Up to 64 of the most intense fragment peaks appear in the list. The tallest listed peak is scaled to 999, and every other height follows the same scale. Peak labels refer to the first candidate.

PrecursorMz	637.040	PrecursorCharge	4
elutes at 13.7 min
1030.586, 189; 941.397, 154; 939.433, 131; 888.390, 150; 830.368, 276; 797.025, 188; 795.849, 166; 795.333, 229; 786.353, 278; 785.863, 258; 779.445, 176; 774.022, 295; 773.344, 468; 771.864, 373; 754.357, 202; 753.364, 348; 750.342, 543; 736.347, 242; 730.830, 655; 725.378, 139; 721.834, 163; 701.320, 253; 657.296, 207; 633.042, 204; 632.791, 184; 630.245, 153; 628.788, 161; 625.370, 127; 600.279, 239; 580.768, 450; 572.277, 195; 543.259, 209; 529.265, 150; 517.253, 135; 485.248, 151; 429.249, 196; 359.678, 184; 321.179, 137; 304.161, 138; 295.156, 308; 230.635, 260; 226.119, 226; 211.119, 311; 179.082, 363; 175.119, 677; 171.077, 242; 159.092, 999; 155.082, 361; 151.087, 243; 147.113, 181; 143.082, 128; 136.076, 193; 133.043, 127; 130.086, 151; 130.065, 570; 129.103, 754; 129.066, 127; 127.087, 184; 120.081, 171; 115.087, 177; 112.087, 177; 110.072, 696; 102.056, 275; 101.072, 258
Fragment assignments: 175.119 is y1 +R, 304.161 is y2 +E, 230.635 is y3++ +R, 295.156 is y4++ +E, 359.678 is y5++ +E, 580.768 is y10++, 730.830 is y13++ +GGW, 888.390 is y15++ +WE, 773.344 is y20+++, 485.248 is b5, 321.179 is b6++ +R, 543.259 is b9++ +EWE, 600.279 is b11++ +GG, 721.834 is b13++ +WG, 750.342 is b14++ +G, 785.863 is b15++ +A, 572.277 is y4-NH3, 701.320 is y5-NH3, 830.368 is y6-NH3, 786.353 is y14-H2O++, 211.119 is b2-NH3, 753.364 is b7-NH3, 632.791 is precursor-NH3++++, 129.066 is internal-GA, 101.072 is immonium Q, 102.056 is immonium E, 112.087 is immonium R-NH3, 159.092 is immonium W, 633.042 is precursor-NH3++++ 13C
Ranked matches:
* ARGAEREWEGGWGGAQEEERER, probability 0.90
Modified residues: none
Calculated monoisotopic mass: 2544.1490 Da
Cleavages seen: 15 of 21
Taxon: Homo sapiens
Observed mass: 2544.131 Da
Residues the ladder does not order: A1-R2, G3-E5, W8-E9, Q16-E17

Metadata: The sample derives from Homo sapiens. Conditions of this sample: material: cell culture supernatant; extract: secreted protein fraction; treatment: interleukin 1-beta; method: data-dependent LC-MS/MS, Q Exactive, label-free. Frag. method: HCD.